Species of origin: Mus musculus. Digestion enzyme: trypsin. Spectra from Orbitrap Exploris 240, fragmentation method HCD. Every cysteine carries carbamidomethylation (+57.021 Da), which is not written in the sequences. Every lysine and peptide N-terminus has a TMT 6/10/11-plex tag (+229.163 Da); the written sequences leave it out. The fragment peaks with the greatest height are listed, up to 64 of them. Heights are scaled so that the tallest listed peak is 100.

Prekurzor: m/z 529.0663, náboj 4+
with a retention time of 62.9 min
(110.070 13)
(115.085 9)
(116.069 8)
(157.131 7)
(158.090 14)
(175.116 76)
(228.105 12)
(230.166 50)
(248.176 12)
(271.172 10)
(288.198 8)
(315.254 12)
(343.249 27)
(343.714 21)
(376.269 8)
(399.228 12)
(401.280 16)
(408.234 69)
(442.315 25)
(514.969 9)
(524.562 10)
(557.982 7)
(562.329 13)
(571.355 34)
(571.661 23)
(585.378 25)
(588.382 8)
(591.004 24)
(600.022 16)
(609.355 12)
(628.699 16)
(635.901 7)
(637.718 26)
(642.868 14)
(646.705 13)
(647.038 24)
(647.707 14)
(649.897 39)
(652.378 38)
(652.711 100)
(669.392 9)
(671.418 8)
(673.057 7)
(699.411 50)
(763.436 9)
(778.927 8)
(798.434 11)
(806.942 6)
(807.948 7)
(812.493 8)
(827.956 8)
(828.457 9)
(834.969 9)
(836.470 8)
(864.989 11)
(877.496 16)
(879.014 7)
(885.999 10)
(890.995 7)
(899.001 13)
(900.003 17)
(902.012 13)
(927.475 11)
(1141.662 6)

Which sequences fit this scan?
LVEQLKEERELLR (confident)

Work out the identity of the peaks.
175.116: y1+
288.198: y2+
401.280: y3+
343.714: y5++
408.234: y6++
514.969: y10+++
836.470: y11++
557.982: y11+++
885.999: y12++
591.004: y12+++
343.249: b1+
442.315: b2+
571.355: b3+
699.411: b4+
812.493: b5+
585.378: b6++
649.897: b7++
571.661: b10+++
609.355: b11+++
158.090: y1-NH3+
271.172: y2-NH3+
669.392: y5-NH3+
798.434: y6-NH3+
399.228: y6-H2O++
927.475: y7-NH3+
642.868: y8-NH3++
763.436: y10-NH3++
827.956: y11-NH3++
877.496: y12-NH3++
315.254: a1+
671.418: a4+
524.562: p-H2O++++
230.166: intact tag
828.457: y11-NH3++ isotope